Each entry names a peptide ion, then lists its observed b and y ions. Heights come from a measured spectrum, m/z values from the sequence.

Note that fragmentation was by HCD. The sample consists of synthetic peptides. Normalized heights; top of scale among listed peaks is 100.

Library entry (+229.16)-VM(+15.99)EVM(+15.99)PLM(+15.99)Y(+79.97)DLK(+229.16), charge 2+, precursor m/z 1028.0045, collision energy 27
329.239 32 b1+
376.276 49 y1+
476.274 14 b2+
489.360 100 y2+
602.798 3 y7++
604.387 7 y3+
605.317 22 b3+
704.385 39 b4+
847.416 7 y4+
851.420 41 b5+
863.889 4 y11++
994.452 9 y5+
1061.557 7 b7+
1107.536 3 y6+
1204.589 35 y7+
1351.624 10 y8+
1450.693 4 y9+
1566.649 14 b10+
1679.733 5 b11+
1726.770 4 y11+

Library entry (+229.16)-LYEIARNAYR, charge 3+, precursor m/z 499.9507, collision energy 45
175.119 92 y1+
338.182 12 y2+
340.185 2 y5++
343.254 82 b1+
375.704 4 y6++
409.219 15 y3+
432.246 14 y7++
488.295 17 b6++
496.767 2 y8++
506.318 71 b2+
523.262 32 y4+
545.316 16 b7++
578.299 9 y9++
580.835 4 b8++
635.360 100 b3+
748.444 16 b4+
819.481 8 b5+
863.485 2 y7+
992.527 1 y8+

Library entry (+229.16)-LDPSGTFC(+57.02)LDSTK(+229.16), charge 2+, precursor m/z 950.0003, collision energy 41
343.254 27 b1+
376.276 23 y1+
458.281 100 b2+
477.323 10 y2+
555.334 2 b3+
564.355 31 y3+
642.366 3 b4+
679.382 7 y4+
699.387 3 b5+
792.466 4 y5+
800.435 3 b6+
947.504 2 b7+
952.497 3 y6+
1099.566 2 y7+
1107.534 1 b8+
1335.645 1 b10+
1441.719 2 y11+